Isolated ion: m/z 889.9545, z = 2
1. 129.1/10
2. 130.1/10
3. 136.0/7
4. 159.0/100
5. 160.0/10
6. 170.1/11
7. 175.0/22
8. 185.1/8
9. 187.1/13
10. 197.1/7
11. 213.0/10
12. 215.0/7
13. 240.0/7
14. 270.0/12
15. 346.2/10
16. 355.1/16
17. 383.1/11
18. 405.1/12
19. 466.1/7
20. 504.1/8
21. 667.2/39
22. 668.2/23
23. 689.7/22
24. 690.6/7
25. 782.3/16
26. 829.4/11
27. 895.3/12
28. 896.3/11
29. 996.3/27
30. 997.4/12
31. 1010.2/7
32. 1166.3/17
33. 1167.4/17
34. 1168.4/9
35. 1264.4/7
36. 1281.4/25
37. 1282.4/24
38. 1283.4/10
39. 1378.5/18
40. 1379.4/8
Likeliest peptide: ITWPN(deam)GLTLDYVTER
P(correct): 90%
PTMs: deamidation on N5
Elemental formula: C81H123N19O26
Theoretical neutral mass: 1777.8887 Da
Precursor error: +3.2 ppm
Explained intensity: 65%
Bond coverage: 11 of 14
Protein: Prolow-density lipoprotein receptor-related protein 1 (LRP1, Q07954)
Protein positions: 3188-3202
Observed mass: 1777.894 Da
Order not fixed by the main ion series: I1-T2, G6-L7, T13-E14
What each peak is: 175.0 (y1), 405.1 (y3), 504.1 (y4), 667.2 (y5), 782.3 (y6), 895.3 (y7), 996.3 (y8), 1166.3 (y10), 1281.4 (y11), 1378.5 (y12), 689.7 (y12²⁺), 215.0 (b2), 1264.4 (y11-NH3), 197.1 (b2-H2O), 383.1 (b3-H2O), 187.1 (a2), 136.0 (immonium Y), 159.0 (immonium W), 1282.4 (y11 M+1), 1379.4 (y12 M+1)

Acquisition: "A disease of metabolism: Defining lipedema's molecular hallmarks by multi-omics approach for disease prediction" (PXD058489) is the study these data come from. Organism of origin: Homo sapiens. Conditions of this sample: run type: fraction series; material: subcutaneous adipose tissue; fraction: gel slice 1. Protein digestion was performed with trypsin. Note that the instrument was Orbitrap Fusion Lumos. Fragment m/z values are accurate only to about 0.5.